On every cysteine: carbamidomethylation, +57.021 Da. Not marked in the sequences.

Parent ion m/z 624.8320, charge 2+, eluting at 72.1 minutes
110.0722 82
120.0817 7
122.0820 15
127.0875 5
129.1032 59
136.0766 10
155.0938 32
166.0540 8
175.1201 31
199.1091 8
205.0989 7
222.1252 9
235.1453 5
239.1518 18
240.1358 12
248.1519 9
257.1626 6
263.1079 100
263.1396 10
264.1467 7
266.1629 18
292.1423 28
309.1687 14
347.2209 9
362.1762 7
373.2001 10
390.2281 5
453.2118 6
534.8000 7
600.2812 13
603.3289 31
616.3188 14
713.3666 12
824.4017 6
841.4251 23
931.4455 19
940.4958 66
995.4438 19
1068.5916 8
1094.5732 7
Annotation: 110.0722 -> imm. H, 940.4958 -> y7, 175.1201 -> y1, 292.1423 -> b2-NH3, 841.4251 -> y6, 616.3188 -> prec-NH3^2, 309.1687 -> b2, 600.2812 -> y4, 713.3666 -> y5, 136.0766 -> imm. Y, 1068.5916 -> y8, 120.0817 -> imm. F, 534.8000 -> y8^2, 824.4017 -> y6-NH3, 453.2118 -> y3, 390.2281 -> b3-H2O
Match: (+43.01)-HKVQLFYDR
Estimated probability: 70%
Not ruled out: HK(+43.01)VQLFYDR (prob. 5%)

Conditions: The study's record names Ixodes scapularis and Oryctolagus cuniculus. Recorded for this sample: extract: urea protein extract, trypsin digest. Digestion protease: trypsin. The mass spectrometer used for acquisition was Q Exactive HF.